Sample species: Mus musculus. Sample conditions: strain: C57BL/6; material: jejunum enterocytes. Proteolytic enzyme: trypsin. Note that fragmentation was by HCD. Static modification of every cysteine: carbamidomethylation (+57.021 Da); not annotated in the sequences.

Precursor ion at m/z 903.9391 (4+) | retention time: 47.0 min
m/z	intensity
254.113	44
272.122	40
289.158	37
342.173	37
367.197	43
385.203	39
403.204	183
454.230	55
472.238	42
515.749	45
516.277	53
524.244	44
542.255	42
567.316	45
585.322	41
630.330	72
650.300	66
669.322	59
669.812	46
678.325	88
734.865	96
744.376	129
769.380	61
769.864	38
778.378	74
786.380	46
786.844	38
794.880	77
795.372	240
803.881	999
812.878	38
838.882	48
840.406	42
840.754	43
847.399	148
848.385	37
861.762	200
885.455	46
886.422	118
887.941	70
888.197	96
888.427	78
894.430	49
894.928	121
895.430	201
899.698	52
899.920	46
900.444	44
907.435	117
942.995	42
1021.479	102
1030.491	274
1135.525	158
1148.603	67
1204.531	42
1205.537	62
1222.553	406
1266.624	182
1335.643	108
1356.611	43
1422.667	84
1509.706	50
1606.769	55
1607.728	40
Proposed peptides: {"FRPQTISRPLM[Oxidation]GLGQADKDEGPGDPSQEAGTQGR": "60%"}
Annotation:
- y10²⁺, 515.75
- b5, 630.33
- y13²⁺, 650.30
- y14-H2O²⁺, 669.81
- y31⁴⁺, 803.88
- b24³⁺, 861.76
- prec-CH4SO⁴⁺, 887.94
- prec-CH4SO⁴⁺ 13C, 888.20
- prec-NH3⁴⁺, 899.70
- b17²⁺, 943.00
- y10, 1030.49
- y23²⁺, 1135.53
- y14, 1356.61
- y31²⁺, 1606.77